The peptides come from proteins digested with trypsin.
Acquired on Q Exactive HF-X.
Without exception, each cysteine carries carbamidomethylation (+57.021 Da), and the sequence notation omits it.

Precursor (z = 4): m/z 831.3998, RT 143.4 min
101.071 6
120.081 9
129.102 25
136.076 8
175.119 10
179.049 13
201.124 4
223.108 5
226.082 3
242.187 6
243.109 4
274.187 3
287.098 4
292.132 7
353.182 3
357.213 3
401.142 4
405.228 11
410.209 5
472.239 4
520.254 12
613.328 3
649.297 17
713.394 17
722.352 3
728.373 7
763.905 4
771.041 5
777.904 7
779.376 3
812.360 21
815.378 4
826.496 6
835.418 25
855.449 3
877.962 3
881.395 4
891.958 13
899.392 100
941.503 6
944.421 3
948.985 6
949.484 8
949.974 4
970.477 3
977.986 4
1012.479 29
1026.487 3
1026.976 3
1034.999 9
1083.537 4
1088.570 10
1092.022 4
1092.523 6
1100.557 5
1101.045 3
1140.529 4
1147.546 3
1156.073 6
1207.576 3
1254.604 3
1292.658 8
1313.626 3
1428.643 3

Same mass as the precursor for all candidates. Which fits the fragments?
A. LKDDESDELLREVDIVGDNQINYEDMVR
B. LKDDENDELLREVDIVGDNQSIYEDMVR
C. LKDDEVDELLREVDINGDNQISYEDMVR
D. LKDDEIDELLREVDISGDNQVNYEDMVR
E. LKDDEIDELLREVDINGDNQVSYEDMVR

Pick C, LKDDEVDELLREVDINGDNQISYEDMVR.

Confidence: very strong
Matched peaks:
101.071: imm(Q)
136.076: imm(Y)
175.119: y1
201.124: internal IS
242.187: b2
243.109: internal NQ
274.187: y2
287.098: internal NGD
357.213: b3
401.142: internal NGDN
405.228: y3
472.239: b4
520.254: y4
649.297: y5
728.373: b12++
771.041: b20+++
777.904: b13++
812.360: y6
815.378: b7
835.418: b14++
891.958: b15++
899.392: y7
944.421: b8
948.985: b16++
949.484: b16++ isotope
1012.479: y8
1026.487: b18-NH3++
1034.999: b18++
1092.022: b19++
1092.523: b19++ isotope
1140.529: y9
1147.546: b20-NH3++
1254.604: y21++